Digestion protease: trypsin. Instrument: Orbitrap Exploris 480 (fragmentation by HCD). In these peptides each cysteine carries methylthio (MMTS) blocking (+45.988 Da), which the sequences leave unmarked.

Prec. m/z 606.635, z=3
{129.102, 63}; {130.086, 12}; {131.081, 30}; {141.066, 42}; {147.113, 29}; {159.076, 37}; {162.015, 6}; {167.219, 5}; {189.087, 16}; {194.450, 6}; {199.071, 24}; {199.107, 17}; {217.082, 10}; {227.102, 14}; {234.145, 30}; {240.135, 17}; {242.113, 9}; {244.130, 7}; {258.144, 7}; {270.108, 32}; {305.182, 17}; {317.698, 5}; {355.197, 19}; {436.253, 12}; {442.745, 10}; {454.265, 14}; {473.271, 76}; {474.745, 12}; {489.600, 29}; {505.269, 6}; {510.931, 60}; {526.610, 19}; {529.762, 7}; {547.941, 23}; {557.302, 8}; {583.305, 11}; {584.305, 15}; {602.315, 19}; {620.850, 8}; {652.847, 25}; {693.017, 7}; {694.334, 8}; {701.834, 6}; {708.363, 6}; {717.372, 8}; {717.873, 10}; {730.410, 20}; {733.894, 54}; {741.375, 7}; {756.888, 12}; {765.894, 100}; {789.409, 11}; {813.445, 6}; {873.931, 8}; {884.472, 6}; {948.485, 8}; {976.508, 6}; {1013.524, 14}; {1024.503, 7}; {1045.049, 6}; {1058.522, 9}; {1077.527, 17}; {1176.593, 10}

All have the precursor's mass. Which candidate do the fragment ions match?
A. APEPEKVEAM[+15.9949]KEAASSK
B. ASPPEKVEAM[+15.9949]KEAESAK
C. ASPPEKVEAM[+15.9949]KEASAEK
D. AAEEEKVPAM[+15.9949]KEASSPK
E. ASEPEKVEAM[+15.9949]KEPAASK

Option E.

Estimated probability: 99%
Peak annotations: {"y1": 147.113, "y2": 234.145, "y3": 305.182, "y5": 473.271, "y6": 602.315, "y7": 730.410, "y9": 948.485, "y9^2": 474.745, "y10": 1077.527, "y11": 1176.593, "y12^2": 652.847, "y13^2": 717.372, "y14^2": 765.894, "y14^3": 510.931, "y16^2": 873.931, "b2": 159.076, "b7": 741.375, "y1-H2O": 129.102, "y1-NH3": 130.086, "y6-H2O": 584.305, "y8-CH4SO": 813.445, "y9-CH4SO^2": 442.745, "y10-CH4SO": 1013.524, "y12-CH4SO^2": 620.850, "y13-H2O^2": 708.363, "y14-CH4SO^2": 733.894, "y14-H2O^2": 756.888, "b2-H2O": 141.066, "b3-H2O": 270.108, "a2": 131.081, "int SE-CO": 189.087, "int SE-H2O": 199.071, "int EP-CO": 199.107, "int SE": 217.082, "int EP": 227.102, "int PAA": 240.135, "int EK": 258.144, "int PEK": 355.197, "int PEKV": 454.265, "int PEKVE": 583.305, "y13^2 isotope": 717.873}